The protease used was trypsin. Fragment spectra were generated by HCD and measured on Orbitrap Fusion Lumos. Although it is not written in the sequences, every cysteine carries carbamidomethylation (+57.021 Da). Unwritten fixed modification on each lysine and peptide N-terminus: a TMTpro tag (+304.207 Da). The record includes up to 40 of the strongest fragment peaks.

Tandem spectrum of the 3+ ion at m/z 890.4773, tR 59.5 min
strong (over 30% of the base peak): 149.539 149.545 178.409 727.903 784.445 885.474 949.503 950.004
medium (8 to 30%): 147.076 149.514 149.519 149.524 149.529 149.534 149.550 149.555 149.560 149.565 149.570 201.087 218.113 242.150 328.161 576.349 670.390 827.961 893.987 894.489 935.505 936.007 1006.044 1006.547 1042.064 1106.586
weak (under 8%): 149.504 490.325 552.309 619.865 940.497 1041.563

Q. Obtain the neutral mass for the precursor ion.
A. 2668.410 Da, from (m/z − 1.00728) × 3.

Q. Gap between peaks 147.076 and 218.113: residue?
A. Gap: 71.037 | Match: alanine (A) | Residue mass: 71.037

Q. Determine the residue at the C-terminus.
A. That is glutamine (Q).

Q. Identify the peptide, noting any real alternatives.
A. KLEGDSTDLSDQIAELQAQ (99%)

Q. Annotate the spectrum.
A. y1 = 147.076 | y2-NH3 = 201.087 | y2 = 218.113 | y3-H2O = 328.161 | b3++ = 490.325 | b5++ = 576.349 | b6++ = 619.865 | b7++ = 670.390 | b8++ = 727.903 | b9++ = 784.445 | b10++ = 827.961 | b11++ = 885.474 | b12-H2O++ = 940.497 | b12++ = 949.503 | b12++ 13C = 950.004 | b13++ = 1006.044 | b13++ 13C = 1006.547 | b14++ = 1041.563

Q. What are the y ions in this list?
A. y1 and y2.

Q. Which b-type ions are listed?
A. b3, b5, b6, b7, b8, b9, b10, b11, b12, b13 and b14.

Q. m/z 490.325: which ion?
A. m/z 490.325 is assigned as b3++, that is, the first 3 residues (KLE), charge 2+.

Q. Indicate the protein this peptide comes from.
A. Myosin-9 (MYH9, P35579), residues 1052 to 1070.